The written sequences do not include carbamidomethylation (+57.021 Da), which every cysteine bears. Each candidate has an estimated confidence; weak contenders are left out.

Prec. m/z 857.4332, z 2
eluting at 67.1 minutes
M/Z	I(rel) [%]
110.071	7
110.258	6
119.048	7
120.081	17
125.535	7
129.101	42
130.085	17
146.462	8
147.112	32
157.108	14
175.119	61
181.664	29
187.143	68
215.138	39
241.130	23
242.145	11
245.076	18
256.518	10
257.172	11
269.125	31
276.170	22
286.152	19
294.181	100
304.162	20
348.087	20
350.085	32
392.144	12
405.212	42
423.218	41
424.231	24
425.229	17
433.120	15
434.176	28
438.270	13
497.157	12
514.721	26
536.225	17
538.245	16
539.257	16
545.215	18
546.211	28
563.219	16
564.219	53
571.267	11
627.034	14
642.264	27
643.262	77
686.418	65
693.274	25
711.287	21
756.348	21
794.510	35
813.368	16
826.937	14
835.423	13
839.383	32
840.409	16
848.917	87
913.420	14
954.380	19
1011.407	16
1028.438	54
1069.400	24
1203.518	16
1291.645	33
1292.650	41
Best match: REHPTYEDIVGLER
Conf.: 99%
Modified residues: none; Elemental formula: C74H116N22O25; Calculated mass: 1712.8482 Da; Mass error: +2.1 ppm; Intensity explained: 31%; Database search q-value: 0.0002; Observed mass: 1712.852 Da; Order not fixed by the main ion series: R1-E2, P4-E7, V10-L12
Ions assigned:
848.917  prec-NH3 2+
686.418  y6
175.119  y1
1028.438  b8
423.218  b3
1292.650  y11 isotope
1291.645  y11
269.125  b2-NH3
514.721  b8 2+
304.162  y2
286.152  b2
1011.407  b8-NH3
913.420  b7
157.108  y1-H2O
571.267  b9 2+
110.071  immonium H

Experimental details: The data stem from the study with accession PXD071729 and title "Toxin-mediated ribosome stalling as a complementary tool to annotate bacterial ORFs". Species sampled: Mycobacterium tuberculosis H37Rv. The peptides result from digestion with trypsin. Which instrument? Orbitrap Eclipse.